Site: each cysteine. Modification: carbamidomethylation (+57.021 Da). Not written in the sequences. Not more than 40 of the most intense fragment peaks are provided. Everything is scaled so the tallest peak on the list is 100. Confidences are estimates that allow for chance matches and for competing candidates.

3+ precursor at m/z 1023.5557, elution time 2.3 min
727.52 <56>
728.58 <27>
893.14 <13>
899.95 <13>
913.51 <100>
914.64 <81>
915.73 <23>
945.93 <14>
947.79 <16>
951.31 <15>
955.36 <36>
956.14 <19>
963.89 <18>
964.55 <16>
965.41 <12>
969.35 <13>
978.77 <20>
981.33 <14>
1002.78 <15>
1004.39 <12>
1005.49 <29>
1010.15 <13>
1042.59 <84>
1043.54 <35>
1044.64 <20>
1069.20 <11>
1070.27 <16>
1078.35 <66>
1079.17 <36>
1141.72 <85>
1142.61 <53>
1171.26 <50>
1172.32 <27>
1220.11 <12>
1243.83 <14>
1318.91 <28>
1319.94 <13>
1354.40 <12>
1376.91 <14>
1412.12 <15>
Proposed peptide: GAEAKISEATTIAIGNGAVSAGGIAIGQGASVVK (50%); alternatively something unlisted (50%)
Measured neutral mass: 3067.645 Da
Annotation: 913.51 is y21^2+, 1042.59 is y11, 1043.54 is y11 isotope, 1412.12 is b32^2+, 1243.83 is b13

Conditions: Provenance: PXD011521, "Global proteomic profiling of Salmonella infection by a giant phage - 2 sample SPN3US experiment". The digest was prepared with trypsin. Source instrument: LTQ Orbitrap Velos. Fragment tolerance: 0.5 m/z.